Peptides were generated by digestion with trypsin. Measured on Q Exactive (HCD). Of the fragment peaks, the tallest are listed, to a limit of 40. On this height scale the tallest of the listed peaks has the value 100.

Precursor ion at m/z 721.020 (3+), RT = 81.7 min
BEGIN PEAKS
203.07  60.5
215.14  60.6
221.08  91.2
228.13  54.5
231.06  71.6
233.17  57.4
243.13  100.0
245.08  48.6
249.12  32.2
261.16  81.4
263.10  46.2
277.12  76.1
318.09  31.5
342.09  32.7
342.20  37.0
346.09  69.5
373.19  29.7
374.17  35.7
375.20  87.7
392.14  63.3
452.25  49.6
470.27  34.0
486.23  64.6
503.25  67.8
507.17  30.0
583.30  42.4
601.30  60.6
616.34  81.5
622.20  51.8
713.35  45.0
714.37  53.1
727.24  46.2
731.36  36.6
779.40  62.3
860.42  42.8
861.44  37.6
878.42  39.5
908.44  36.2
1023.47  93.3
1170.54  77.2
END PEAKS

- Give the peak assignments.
  y2+ at 261.16, y3+ at 375.20, y4+ at 503.25, y5+ at 616.34, y6+ at 779.40, y7+ at 908.44, y8+ at 1023.47, y9+ at 1170.54, b7+ at 731.36, b8+ at 878.42, y4-NH3+ at 486.23, b7-H2O+ at 713.35, b8-H2O+ at 860.42, int(FDE) at 392.14

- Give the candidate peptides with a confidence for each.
  #1 QDSSLSLFLFDEYLQNNK, 0.99

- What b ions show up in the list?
  b7 and b8.

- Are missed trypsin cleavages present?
  Zero.